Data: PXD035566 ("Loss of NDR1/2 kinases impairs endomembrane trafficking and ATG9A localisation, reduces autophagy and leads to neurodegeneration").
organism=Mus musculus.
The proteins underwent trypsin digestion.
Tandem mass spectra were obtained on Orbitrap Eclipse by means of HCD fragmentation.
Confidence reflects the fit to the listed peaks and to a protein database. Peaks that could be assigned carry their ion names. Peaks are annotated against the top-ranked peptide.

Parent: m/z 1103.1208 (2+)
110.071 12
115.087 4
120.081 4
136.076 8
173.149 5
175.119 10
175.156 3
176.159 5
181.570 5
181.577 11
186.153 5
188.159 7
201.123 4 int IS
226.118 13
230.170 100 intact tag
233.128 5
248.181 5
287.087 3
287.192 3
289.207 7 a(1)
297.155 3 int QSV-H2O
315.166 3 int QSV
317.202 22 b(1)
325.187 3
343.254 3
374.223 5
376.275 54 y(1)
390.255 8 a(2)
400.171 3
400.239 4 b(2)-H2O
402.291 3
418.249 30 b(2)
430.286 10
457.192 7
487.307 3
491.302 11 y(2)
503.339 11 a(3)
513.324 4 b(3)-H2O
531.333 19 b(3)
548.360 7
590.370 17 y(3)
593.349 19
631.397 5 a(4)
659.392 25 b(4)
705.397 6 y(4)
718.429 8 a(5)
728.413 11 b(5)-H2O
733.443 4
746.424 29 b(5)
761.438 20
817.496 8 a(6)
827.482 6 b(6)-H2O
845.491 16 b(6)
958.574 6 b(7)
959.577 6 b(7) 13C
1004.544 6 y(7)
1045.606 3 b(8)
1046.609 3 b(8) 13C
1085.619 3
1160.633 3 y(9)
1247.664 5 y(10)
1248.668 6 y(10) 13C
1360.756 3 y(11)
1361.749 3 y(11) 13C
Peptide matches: {"(tmt)-STLQSVISGVGELDVDK(tmt)": "confident, 99%"}
PTMs: a TMT 6/10/11-plex tag on the N-terminus and a TMT 6/10/11-plex tag on K17
Calculated mass: 2204.2306 Da
Mass error: -1.6 ppm
Bond coverage: 13 of 16
From protein: Centrosomal protein of 41 kDa (Cep41, Q99NF3)
Location: 137-153
Order not shown by the fragments: G9-V10, G11-L13